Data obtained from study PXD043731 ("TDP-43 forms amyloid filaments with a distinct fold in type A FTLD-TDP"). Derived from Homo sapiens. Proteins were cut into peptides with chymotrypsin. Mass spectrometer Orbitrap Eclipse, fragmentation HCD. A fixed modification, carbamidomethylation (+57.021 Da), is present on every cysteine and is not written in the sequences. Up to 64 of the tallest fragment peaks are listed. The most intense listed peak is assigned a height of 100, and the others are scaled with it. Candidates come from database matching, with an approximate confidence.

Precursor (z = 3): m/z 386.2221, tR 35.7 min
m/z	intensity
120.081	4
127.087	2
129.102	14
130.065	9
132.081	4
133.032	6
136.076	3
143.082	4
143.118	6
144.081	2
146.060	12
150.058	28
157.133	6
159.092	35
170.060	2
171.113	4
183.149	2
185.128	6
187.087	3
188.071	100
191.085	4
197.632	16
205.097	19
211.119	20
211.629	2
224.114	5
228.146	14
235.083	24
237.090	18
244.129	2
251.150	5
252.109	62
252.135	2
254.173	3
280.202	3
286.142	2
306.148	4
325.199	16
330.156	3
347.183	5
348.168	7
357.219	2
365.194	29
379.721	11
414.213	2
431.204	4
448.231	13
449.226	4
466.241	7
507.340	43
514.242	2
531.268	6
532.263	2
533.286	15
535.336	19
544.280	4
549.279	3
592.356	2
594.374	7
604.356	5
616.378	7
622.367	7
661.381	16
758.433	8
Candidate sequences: {"LAVDPKGRAVM": 0.90}
Monoisotopic mass: 1155.6434 Da | Precursor error: +0.9 ppm | Explained intensity: 13% | Cleavages seen: 5 of 10 | Source protein: Splicing factor 3B subunit 3 (SF3B3, Q15393) | Protein positions: 121-131 | Taxon: Homo sapiens
Assignments:
150.06: y1
533.29: y5
661.38: y6
758.43: y7
379.72: y7++
185.13: b2
157.13: a2